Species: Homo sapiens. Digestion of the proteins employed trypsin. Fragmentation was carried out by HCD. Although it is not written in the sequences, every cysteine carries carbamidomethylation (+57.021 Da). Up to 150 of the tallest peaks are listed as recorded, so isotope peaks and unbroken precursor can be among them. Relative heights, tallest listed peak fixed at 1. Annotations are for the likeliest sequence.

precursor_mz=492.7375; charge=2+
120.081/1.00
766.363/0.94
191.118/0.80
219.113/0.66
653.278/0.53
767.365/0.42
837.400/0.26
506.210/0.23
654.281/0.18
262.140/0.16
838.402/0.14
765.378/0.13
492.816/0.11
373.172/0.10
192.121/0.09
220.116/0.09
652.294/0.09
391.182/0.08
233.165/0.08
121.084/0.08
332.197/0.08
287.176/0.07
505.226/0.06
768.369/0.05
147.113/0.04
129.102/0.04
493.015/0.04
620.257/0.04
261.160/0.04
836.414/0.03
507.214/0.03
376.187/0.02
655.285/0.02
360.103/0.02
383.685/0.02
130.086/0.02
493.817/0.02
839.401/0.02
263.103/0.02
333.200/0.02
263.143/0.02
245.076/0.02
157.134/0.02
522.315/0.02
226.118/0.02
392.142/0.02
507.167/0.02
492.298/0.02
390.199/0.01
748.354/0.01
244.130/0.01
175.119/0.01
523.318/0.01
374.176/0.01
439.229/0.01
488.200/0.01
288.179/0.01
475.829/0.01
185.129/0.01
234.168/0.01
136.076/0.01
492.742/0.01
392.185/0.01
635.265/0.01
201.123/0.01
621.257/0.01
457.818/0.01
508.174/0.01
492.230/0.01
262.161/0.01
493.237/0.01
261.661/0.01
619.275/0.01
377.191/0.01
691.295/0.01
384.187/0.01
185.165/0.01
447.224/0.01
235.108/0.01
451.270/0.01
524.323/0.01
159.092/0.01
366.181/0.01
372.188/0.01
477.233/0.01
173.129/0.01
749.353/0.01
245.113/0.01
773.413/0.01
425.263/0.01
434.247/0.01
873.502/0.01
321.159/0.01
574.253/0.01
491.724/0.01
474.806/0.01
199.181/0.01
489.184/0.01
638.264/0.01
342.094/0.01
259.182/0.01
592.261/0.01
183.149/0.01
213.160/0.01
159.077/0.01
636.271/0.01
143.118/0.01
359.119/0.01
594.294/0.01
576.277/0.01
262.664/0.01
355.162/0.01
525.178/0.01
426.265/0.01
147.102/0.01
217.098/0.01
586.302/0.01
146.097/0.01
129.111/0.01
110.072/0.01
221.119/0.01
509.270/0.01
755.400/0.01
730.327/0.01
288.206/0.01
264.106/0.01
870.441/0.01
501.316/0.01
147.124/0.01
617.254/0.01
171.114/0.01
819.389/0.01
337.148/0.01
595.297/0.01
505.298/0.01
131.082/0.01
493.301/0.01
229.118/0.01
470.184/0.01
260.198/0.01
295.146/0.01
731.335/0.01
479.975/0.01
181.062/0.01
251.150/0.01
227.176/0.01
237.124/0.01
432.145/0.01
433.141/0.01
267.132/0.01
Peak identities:
F immonium 120.081
y6 766.363
a2 191.118
b2 219.113
y5 653.278
y6 isotope 767.365
y7 837.400
y4 506.210
y5 isotope 654.281
y2 262.140
y7 isotope 838.402
y3-H2O 373.172
a2 isotope 192.121
b2 isotope 220.116
y3 391.182
int LF-CO 233.165
F immonium isotope 121.084
b3 332.197
int LFDQ[Deamidated] 505.226
y6 2nd isotope 768.369
y1 147.113
y1-H2O 129.102
int LF 261.160
y4 isotope 507.214
int LFD 376.187
y5 2nd isotope 655.285
int DQ[Deamidated]D 360.103
y6++ 383.685
y1-NH3 130.086
y7 2nd isotope 839.401
int FD 263.103
b3 isotope 333.200
int DQ[Deamidated] 245.076
int AL-CO 157.134
int FDQ[Deamidated] 392.142
y6-H2O 748.354
y2-H2O 244.130
y3-H2O isotope 374.176
y4-H2O 488.200
int AL 185.129
int LF-CO isotope 234.168
parent++ 492.742
y3 isotope 392.185
y5-H2O 635.265
int LF isotope 262.161
int LFD isotope 377.191
y6++ isotope 384.187
int ALFD 447.224
int FD-CO 235.108
y6-H2O isotope 749.353
y2-NH3 245.113
y4-NH3 489.184
y5-H2O isotope 636.271
b5 594.294
b5-H2O 576.277
b2 2nd isotope 221.119
int FD isotope 264.106
y7-H2O 819.389
b5 isotope 595.297
Suggested sequence: FALFDQ[Deamidated]DK
Conf.: 0.99
Other possibilities: none found
Modifications: deamidation on Q6; Elemental formula: C46H65N9O15; Theoretical neutral mass: 983.4600 Da; Error: +0.4 ppm; Matched intensity: 87%; Measured neutral mass: 983.460 Da; Residues the ladder does not order: none